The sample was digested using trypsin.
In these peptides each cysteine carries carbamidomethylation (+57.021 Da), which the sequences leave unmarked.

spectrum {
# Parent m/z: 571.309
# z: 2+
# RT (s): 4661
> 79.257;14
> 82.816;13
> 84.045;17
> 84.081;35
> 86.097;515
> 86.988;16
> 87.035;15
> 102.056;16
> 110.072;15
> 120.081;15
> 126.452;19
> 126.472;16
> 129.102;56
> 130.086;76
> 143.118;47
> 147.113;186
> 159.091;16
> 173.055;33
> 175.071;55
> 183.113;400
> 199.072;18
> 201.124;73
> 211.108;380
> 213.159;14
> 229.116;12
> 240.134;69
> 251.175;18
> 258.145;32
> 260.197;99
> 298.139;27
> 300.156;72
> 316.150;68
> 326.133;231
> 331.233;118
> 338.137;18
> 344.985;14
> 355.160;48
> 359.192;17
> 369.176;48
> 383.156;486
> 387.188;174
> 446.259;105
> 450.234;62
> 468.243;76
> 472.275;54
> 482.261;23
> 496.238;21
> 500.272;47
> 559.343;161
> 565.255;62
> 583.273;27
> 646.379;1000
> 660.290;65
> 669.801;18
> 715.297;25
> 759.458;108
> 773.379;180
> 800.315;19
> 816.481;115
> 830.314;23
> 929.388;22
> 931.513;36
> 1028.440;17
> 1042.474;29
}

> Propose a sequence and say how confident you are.
[Gln->pyro-Glu]-QVDGLSLDAIK
Probability: 99%

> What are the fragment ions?
147.113  y1 +K
260.197  y2 +I
331.233  y3 +A
446.259  y4 +D
559.343  y5 +L
646.379  y6 +S
759.458  y7 +L
816.481  y8 +G
931.513  y9 +D
211.108  b2 +[Gln->pyro-Glu]-QV
326.133  b3 +D
383.156  b4 +G
496.238  b5 +L
583.273  b6 +S
129.102  y1-H2O
130.086  y1-NH3
565.255  b6-H2O
84.045  a1
183.113  a2
298.139  a3
355.160  a4
468.243  a5
173.055  internal DG
201.124  internal LS
229.116  internal LD
240.134  internal GLS-H2O
258.145  internal GLS
300.156  internal LDA
316.150  internal SLD
387.188  internal SLDA
84.081  imm. K-NH3
86.097  imm. L/I